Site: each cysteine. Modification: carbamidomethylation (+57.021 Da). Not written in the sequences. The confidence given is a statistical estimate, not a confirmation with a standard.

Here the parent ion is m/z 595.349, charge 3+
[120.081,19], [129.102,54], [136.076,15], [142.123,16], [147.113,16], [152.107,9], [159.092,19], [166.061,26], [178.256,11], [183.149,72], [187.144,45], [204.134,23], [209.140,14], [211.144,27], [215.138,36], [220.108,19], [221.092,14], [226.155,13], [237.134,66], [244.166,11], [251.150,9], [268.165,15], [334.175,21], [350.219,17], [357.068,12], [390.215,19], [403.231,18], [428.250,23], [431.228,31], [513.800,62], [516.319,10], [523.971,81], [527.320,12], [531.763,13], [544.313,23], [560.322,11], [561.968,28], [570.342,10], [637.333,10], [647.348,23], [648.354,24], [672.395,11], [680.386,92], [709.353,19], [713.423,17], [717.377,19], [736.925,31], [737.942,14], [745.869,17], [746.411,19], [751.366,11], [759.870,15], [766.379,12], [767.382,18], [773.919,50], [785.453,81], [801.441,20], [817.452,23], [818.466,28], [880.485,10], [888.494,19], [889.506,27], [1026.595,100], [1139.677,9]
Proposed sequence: LTPIGYIPKENALNLK (prob. 0.99)
Share of listed intensity explained: 46%
Annotated peaks: 129.102: y1-H2O, 136.076: imm Y, 147.113: y1, 187.144: a2, 215.138: b2, 244.166: y4^2+, 268.165: int PIG, 334.175: int IGY, 431.228: int PIGY, 513.800: y9^2+, 523.971: y14^3+, 544.313: int PIGYI, 570.342: y10^2+, 680.386: y12^2+, 736.925: y13^2+, 785.453: y14^2+, 801.441: y7, 1026.595: y9, 1139.677: y10

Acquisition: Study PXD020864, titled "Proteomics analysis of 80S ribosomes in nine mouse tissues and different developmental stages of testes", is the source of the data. The sample material stems from Mus musculus. Sample conditions: material: kidney; time: adult; extract: 80S ribosome (monosome) proteins. The digesting enzyme was trypsin. Note that the data were acquired on Orbitrap Fusion Lumos with HCD fragmentation.